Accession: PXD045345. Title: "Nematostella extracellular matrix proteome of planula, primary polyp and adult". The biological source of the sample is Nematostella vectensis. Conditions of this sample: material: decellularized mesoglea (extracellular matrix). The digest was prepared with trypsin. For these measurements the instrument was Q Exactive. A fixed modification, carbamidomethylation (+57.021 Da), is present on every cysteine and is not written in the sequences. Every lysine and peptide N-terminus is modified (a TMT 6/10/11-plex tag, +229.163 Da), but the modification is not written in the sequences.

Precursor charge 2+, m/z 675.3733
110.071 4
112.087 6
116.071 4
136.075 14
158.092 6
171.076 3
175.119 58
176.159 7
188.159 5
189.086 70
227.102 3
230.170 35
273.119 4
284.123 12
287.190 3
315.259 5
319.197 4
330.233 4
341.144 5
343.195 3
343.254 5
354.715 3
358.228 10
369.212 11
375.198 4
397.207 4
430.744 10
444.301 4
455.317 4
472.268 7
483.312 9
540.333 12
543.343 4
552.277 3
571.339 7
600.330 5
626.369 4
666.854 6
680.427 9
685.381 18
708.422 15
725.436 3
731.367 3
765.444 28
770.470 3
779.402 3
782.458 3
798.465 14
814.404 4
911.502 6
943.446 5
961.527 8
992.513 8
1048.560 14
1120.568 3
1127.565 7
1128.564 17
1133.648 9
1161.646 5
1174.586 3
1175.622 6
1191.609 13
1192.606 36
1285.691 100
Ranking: {"QNVNIYVDR": "99%"}
PTMs: only the fixed ones
Bonds covered: 7 of 8
Order taken from the database: V7-D8
Identified fragments: imm. R-NH3 = 112.087, imm. Y = 136.075, y1-NH3 = 158.092, y1 = 175.119, whole tag = 230.170, y2-NH3 = 273.119, a1 = 330.233, b1 = 358.228, b2 = 472.268, a3 = 543.343, y4 = 552.277, b3 = 571.339, precursor-NH3 2+ = 666.854, b4 = 685.381, a5 = 770.470, y6 = 779.402, b5 = 798.465, b6 = 961.527, y8 = 992.513, b8 = 1175.622